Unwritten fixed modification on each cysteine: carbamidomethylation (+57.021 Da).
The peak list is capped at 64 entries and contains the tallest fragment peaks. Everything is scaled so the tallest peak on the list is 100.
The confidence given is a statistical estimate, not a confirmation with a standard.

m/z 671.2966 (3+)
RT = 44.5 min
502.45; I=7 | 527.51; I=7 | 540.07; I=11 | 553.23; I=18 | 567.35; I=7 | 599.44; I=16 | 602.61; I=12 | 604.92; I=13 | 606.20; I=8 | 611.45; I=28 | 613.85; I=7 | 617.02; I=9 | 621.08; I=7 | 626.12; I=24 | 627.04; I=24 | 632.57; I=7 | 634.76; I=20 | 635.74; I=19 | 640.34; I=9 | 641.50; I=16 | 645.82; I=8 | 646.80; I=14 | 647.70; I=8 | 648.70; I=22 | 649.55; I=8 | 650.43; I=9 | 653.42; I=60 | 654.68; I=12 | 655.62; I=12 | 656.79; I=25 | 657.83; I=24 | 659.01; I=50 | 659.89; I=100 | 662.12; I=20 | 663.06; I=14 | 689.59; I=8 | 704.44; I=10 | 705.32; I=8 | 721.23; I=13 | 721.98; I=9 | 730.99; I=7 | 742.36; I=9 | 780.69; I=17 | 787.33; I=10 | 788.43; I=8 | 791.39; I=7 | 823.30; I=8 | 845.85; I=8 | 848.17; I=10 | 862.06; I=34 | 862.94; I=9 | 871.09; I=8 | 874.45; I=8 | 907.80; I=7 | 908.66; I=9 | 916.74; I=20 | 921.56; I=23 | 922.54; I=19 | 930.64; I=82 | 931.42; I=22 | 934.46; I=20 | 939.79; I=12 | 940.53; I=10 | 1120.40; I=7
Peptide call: CR[+6.0201]DDSFFGETSHNYHK[+6.0201] - 99%
Mods: a heavy SILAC label on R2 and a heavy SILAC label on K16; Calculated monoisotopic mass: 2010.8681 Da; Explained intensity: 25%; Bond coverage: 10 of 15; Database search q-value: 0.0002; Residues whose order the peaks leave open: C1-D4, G8-E9, N13-Y14
Peak annotations: 930.64 = b15^2; 862.06 = b14^2; 611.45 = b10^2; 934.46 = b7; 553.23 = b4; 654.68 = b11^2; 540.07 = y9^2; 704.44 = y5; 787.33 = b6; 640.34 = b5; 645.82 = b11-18^2; 874.45 = y7-18; 791.39 = y6; 567.35 = y4; 1120.40 = b9

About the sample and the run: Organism of origin: Mus musculus. The sample: strain: TtT/GF; material: cultured cells; silac mix: vehicle (light) and TGFβ (heavy); fraction: fraction 12. Protein cleavage by trypsin. Source instrument: LTQ Orbitrap. Low-resolution MS/MS; allow 0.5 m/z on fragment masses.